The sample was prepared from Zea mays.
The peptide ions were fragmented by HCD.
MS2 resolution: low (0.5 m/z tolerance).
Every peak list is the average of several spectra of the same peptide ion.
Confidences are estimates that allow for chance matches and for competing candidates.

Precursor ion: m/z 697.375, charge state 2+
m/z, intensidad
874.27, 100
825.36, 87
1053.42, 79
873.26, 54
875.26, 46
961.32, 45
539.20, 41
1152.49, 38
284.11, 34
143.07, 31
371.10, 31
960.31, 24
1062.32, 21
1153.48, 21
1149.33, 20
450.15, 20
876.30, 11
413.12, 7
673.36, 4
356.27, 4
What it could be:
- AAVVDLSAGAAPSHK (99%)
Theoretical neutral mass: 1392.7361 Da
Matched intensity: 54%
Bonds covered: 7 of 14
Residues the ladder does not order: D5-L6, S7-A10, A11-P12, H14-K15
Ion assignments: 143.07: b2, 284.11: y2, 371.10: y3, 413.12: y9(2+), 450.15: y4-18, 539.20: y5, 825.36: y9, 1053.42: y11, 1152.49: y12, 1153.48: y12+i